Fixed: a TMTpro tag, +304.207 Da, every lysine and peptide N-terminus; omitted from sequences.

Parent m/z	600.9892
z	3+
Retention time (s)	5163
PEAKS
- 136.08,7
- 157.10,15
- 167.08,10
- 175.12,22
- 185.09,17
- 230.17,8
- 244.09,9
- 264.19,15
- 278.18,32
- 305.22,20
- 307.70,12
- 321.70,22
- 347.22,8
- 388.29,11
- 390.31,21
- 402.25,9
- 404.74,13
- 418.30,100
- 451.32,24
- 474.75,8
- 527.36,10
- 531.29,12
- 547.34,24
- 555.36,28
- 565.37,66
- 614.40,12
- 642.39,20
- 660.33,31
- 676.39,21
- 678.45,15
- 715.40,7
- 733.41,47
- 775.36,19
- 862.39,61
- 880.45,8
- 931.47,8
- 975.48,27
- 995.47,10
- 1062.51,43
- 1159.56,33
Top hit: LHSPSLSDEENLR
Match probability: 0.99
Mods: only the fixed ones
Cleavages seen: 11 of 12
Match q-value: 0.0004
From protein: 6-pyruvoyl tetrahydrobiopterin synthase (Pts, Q9R1Z7)
Protein's organism: Mus musculus
Precursor neutral mass: 1799.946 Da
Matched peaks:
internal SP-CO	157.10
internal SP-H2O	167.08
y1	175.12
internal SP	185.09
internal EN	244.09
b2 2+	278.18
whole tag	305.22
b3 2+	321.70
a1	390.31
y3	402.25
b5-H2O 2+	404.74
b1	418.30
a2	527.36
y4	531.29
b2	555.36
a3	614.40
b3	642.39
y5	660.33
y6	775.36
y7	862.39
y8	975.48
y9	1062.51
y10	1159.56

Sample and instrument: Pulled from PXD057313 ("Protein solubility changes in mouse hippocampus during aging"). Source organism: Mus musculus. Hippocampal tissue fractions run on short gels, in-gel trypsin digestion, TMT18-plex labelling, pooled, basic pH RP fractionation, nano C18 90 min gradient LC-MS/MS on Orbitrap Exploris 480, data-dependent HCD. Experimental condition: run type: fraction series; material: hippocampus; fraction: 34. Proteins were cut into peptides with trypsin. The mass spectrometer used was Orbitrap Exploris 480, with HCD as the fragmentation method.